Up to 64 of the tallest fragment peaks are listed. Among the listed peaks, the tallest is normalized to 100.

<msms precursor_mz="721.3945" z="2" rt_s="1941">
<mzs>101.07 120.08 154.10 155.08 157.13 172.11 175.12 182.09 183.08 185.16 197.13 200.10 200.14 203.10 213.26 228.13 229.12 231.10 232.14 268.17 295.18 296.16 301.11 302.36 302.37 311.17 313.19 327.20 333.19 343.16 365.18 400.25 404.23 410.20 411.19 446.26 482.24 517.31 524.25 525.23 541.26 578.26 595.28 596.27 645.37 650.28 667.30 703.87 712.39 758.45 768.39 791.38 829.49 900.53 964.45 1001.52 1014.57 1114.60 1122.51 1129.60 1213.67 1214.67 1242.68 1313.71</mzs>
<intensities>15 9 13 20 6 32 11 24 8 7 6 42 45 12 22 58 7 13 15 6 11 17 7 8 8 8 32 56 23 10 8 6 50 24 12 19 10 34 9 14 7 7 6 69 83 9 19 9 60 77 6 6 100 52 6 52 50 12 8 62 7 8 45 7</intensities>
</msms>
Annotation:
* 175.12 = y1 +R
* 232.14 = y2 +G
* 333.19 = y3 +T
* 404.23 = y4 +A
* 517.31 = y5 +I
* 645.37 = y6 +Q
* 758.45 = y7 +I
* 829.49 = y8 +A
* 900.53 = y9 +A
* 1014.57 = y10 +N
* 1129.60 = y11 +D
* 1242.68 = y12 +L
* 1313.71 = y13 +A
* 200.10 = b2 +QA
* 313.19 = b3 +L
* 182.09 = b2-18
* 183.08 = b2-17
* 295.18 = b3-18
* 296.16 = b3-17
* 410.20 = b4-18
* 411.19 = b4-17
* 524.25 = b5-18
* 525.23 = b5-17
* 595.28 = b6-18
* 596.27 = b6-17
* 667.30 = b7-17
* 101.07 = a1
* 172.11 = a2
* 712.39 = precursor-18^2
* 229.12 = LD internal
* 301.11 = DNA internal
* 343.16 = LDN internal
Peptide call: QALDNAAIQIATGR, 99%
Theoretical neutral mass: 1440.7685 Da
Precursor error: +4.1 ppm
Bond coverage: 13 of 13
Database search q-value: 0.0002
Measured neutral mass: 1440.774 Da
Specificity: one end was not made by the enzyme
Order not shown by the fragments: none

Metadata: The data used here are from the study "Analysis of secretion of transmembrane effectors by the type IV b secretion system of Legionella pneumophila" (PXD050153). The sample was sourced from Legionella pneumophila. Digested with trypsin. Fragment spectra were generated by HCD and measured on Q Exactive.